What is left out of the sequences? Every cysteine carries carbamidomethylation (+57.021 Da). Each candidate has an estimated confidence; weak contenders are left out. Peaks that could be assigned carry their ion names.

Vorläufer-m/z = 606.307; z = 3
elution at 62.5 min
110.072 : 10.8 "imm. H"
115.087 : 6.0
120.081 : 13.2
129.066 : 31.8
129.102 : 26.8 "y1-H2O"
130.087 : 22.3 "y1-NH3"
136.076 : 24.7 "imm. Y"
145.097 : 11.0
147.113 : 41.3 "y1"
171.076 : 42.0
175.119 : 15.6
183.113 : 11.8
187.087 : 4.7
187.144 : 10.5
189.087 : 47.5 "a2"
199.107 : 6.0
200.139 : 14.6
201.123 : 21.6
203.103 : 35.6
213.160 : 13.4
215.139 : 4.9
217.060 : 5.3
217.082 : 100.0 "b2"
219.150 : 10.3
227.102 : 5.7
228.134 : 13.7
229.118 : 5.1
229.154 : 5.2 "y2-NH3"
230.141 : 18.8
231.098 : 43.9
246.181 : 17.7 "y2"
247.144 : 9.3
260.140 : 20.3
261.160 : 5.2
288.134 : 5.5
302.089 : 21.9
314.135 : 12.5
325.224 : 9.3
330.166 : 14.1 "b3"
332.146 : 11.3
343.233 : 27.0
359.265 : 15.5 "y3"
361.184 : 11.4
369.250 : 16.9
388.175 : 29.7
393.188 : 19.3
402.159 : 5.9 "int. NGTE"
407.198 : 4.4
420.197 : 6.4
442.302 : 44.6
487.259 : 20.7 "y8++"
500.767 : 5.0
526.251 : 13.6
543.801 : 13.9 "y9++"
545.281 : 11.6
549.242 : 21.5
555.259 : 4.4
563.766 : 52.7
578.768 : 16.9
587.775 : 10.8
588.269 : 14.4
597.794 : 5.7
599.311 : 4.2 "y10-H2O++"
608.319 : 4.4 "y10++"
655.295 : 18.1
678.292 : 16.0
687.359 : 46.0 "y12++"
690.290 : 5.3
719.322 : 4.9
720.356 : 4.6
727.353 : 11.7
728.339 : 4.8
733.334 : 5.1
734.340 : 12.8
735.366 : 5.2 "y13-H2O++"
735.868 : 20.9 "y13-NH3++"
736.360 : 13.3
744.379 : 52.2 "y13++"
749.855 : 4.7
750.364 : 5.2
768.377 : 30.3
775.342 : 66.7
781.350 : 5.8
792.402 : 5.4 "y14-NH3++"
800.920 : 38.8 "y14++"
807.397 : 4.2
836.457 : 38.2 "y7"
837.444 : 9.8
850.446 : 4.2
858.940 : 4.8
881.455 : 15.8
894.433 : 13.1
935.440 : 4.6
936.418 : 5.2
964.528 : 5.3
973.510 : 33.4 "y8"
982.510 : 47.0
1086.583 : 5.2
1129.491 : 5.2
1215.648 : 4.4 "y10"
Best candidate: TDLNGTEIHGQYELVK (99%)
Modifications: none
Molecular formula: C79H125N21O28
Calculated mass: 1815.9003 Da
Intensity explained: 36%
Bonds covered: 10 of 15
Apparently also in the isolation window: TWDKYSPYPEEMNR/3 at m/z 605.94, with y1 175.119, b2 288.134, y4 549.242, y5 678.292, y6 775.342, b6 781.350

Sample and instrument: Conditions of this sample: organism: Liquorilactobacillus hordei; strain: TMW 1.1822; material: whole culture cells; treatment: none (single culture); time: 10 hour; medium: water kefir medium. Enzymatic digestion was performed using trypsin. MS2 spectra: HCD, acquired on Q Exactive HF.